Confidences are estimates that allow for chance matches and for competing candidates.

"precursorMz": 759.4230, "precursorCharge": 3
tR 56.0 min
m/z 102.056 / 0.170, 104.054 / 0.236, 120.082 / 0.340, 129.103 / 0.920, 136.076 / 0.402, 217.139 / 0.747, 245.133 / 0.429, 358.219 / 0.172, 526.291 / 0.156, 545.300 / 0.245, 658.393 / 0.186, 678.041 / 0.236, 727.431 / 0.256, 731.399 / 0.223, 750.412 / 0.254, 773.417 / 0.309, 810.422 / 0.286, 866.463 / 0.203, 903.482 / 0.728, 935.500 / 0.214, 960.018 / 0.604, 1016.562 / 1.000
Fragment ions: 102.06 is immonium E, 104.05 is immonium M, 120.08 is immonium F, 217.14 is a2, 245.13 is b2, 358.22 is b3, 545.30 is y5, 658.39 is y6, 678.04 is y18+++, 773.42 is y7, 866.46 is b15++, 903.48 is y16++, 960.02 is y17++, 1016.56 is y18++
Proposed peptide: MIIIGERINGMFKDIGEALR 90%
Share of listed intensity explained: 67%; Protein: Dihydropteroate synthase, DHPS (DEACI_1300, A0A8S0XC08); Species: Acididesulfobacillus acetoxydans; Measured neutral mass: 2275.247 Da; Order taken from the database: M1-I2, G5-K13, G16-R20

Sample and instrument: The sample material stems from Acididesulfobacillus acetoxydans. The protein sample was treated with trypsin for digestion. The instrument was Orbitrap Exploris 480, and the fragmentation method was HCD.